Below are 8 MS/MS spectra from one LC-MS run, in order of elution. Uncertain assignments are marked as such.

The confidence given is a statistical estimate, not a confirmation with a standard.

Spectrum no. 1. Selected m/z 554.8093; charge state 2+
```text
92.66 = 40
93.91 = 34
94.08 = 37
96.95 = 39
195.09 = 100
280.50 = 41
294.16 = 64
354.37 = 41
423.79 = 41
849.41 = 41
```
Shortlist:
  GHVAKAETAPK (confidence 0.60)
Fragment ions: b2 = 195.09, b3 = 294.16

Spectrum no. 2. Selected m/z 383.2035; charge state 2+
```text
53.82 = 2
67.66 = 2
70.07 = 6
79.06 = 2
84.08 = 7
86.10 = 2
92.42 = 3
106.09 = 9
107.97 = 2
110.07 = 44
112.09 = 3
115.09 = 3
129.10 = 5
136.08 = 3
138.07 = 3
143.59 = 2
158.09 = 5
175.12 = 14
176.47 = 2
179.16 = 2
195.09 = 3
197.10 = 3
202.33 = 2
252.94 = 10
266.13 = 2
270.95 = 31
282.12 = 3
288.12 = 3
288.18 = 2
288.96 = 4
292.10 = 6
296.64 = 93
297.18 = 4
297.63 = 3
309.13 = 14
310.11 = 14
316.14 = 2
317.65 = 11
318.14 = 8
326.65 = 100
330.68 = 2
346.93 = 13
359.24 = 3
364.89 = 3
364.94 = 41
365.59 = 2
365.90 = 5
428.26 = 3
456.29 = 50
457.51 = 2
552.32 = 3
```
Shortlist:
  DGHPALR (confidence 0.95)
Mass error: -0.6 ppm
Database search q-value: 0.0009
Fragment ions: imm P = 70.07, imm L/I = 86.10, imm H = 110.07, imm R-NH3 = 112.09, y1-NH3 = 158.09, y1 = 175.12, a3 = 282.12, b3-H2O = 292.10, y5++ = 297.18, b3 = 310.11, y3 = 359.24, y4 = 456.29

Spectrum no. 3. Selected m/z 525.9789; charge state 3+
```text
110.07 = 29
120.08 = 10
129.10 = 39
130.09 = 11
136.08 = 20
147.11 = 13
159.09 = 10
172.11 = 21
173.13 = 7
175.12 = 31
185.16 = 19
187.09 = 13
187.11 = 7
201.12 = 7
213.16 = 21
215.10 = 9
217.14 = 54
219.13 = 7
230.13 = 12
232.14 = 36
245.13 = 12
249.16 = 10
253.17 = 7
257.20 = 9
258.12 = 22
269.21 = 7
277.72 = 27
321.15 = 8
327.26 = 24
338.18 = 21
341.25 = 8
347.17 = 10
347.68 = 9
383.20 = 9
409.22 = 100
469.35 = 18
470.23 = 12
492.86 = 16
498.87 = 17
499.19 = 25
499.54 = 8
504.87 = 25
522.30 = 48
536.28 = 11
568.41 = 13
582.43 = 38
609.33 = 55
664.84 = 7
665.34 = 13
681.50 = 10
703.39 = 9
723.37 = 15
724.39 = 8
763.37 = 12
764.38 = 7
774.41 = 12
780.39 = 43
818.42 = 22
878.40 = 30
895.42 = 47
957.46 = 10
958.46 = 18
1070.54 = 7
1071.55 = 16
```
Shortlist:
  KKLVLVDGNSLAYR (confidence 0.99)
Mass error: +0.3 ppm
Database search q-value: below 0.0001
Fragment ions: b2++ = 129.10, imm Y = 136.08, int(SL-CO) = 173.13, y1 = 175.12, int(LV-CO) = 185.16, int(VD-CO) = 187.11, int(SL) = 201.12, int(LV) = 213.16, int(VD) = 215.10, b2 = 257.20, y2-NH3 = 321.15, y2 = 338.18, b6++ = 341.25, y3 = 409.22, b4 = 469.35, y4 = 522.30, b5 = 582.43, y5 = 609.33, b6 = 681.50, y6 = 723.37, y7-NH3 = 763.37, y7 = 780.39, y8-NH3 = 878.40, y8 = 895.42

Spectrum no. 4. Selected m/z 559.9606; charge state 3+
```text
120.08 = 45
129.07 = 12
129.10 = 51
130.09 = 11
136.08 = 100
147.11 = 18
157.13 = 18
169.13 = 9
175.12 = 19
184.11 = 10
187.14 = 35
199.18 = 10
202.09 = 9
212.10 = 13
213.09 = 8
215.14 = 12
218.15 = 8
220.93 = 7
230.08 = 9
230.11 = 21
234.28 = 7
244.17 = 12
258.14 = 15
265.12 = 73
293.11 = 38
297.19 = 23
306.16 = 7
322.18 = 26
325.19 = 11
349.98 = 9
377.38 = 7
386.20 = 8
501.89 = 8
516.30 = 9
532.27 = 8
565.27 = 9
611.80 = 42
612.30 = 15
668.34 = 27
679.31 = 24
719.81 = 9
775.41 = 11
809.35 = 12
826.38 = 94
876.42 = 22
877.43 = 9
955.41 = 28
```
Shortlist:
  GATIISMKNDMIQQK (confidence 0.90)
Mass error: +0.6 ppm
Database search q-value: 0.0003
Fragment ions: b2 = 129.07, y1-H2O = 129.10, y1-NH3 = 130.09, y1 = 147.11, b3-H2O = 212.10, b3 = 230.11, y2-NH3 = 258.14, b4-H2O = 325.19, y3-NH3 = 386.20, y10++ = 611.80, y11++ = 668.34, y13++ = 775.41, y7 = 876.42

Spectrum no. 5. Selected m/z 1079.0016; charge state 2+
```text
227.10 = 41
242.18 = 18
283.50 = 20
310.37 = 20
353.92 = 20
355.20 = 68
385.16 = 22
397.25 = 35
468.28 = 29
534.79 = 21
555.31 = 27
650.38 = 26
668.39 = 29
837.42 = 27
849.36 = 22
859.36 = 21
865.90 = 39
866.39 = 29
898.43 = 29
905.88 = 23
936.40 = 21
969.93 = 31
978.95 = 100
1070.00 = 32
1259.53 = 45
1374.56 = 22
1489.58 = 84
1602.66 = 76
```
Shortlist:
  LSPEKIDDC(cam)FDYNYHLK (confidence 0.99)
Mass error: +0.1 ppm
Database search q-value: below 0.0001
Fragment ions: int(PE) = 227.10, y2-H2O = 242.18, int(PEK) = 355.20, y3 = 397.25, b5 = 555.31, b6-H2O = 650.38, b6 = 668.39, y6 = 837.42, y13++ = 865.90, b8 = 898.43, y15-H2O++ = 969.93, y15++ = 978.95, p-H2O++ = 1070.00, y9 = 1259.53, y10 = 1374.56, y11 = 1489.58, y12 = 1602.66

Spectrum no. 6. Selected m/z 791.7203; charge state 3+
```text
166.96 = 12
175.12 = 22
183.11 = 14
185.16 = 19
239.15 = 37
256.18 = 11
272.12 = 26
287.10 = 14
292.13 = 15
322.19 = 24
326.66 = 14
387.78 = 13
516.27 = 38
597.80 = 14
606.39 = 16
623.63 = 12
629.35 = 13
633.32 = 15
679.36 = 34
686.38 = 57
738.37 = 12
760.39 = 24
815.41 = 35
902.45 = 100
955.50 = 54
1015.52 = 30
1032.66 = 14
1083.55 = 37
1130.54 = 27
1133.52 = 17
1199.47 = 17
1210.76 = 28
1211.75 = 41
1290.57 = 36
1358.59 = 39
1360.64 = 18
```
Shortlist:
  VRPYYIYQC(cam)DLSEGIGHFR (confidence 0.99)
Mass error: +0.8 ppm
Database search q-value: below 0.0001
Fragment ions: y1 = 175.12, b2-NH3 = 239.15, b2 = 256.18, int(YQ) = 292.13, y2 = 322.19, y4 = 516.27, y5 = 629.35, b5 = 679.36, y6 = 686.38, y7 = 815.41, y8 = 902.45, b7 = 955.50, y9 = 1015.52, b8 = 1083.55, y10 = 1130.54, y11 = 1290.57, b10 = 1358.59

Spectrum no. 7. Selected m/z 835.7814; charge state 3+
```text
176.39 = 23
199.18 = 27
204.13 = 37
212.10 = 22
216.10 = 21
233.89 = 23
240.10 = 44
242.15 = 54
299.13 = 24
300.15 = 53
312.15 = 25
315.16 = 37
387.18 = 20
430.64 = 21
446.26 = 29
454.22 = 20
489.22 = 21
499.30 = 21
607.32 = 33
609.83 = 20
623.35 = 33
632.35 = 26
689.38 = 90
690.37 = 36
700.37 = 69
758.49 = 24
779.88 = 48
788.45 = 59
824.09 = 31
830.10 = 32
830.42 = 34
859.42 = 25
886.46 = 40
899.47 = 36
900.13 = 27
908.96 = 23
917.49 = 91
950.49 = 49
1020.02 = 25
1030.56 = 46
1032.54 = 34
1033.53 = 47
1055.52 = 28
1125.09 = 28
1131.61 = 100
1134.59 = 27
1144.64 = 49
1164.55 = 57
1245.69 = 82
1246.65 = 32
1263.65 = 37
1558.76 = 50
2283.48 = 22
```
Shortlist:
  EQTNKKQEFLQTLEVGSVLEGK (confidence 0.90)
Mass error: +4.0 ppm
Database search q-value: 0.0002
Fragment ions: y2 = 204.13, b2-H2O = 240.10, int(LEG) = 300.15, y3-H2O = 315.16, y4 = 446.26, int(NKKQ) = 499.30, y6 = 632.35, y7 = 689.38, y8 = 788.45, p-NH3+++ = 830.10, y9-H2O = 899.47, b15++ = 908.96, y9 = 917.49, y10 = 1030.56, y11 = 1131.61, b10 = 1246.65

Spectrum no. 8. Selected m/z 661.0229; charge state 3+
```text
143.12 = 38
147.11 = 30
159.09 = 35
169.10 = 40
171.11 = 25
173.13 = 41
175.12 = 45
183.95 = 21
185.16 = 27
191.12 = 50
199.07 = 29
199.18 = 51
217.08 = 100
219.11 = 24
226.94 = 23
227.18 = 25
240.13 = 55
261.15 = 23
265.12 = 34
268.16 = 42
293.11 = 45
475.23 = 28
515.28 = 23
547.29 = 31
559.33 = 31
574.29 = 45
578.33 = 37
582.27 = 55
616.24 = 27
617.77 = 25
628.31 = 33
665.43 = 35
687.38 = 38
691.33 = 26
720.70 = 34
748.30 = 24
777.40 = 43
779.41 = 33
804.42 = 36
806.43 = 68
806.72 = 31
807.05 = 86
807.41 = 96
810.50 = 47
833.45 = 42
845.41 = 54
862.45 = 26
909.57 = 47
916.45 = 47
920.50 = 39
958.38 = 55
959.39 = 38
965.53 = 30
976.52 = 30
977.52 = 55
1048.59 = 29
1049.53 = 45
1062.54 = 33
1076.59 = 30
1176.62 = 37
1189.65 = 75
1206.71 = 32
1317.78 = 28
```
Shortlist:
  EKGLTYLFIAHDLSM(ox)VK (confidence 0.90)
Mass error: +4.0 ppm
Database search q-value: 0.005
Fragment ions: y1 = 147.11, b2-H2O = 240.13, y9++ = 515.28, y6-NH3 = 691.33, y13++ = 777.40, y7 = 845.41, y15++ = 862.45, y8 = 916.45, y10 = 1176.62

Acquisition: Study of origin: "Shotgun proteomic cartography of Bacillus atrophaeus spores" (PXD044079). The analysed material came from Bacillus atrophaeus ATCC 9372. Sample details: strain: ATCC 9372; material: spores; extract: SDS-PAGE single band, trypsin digest. Proteins were subjected to digestion with trypsin. Run on Q Exactive HF.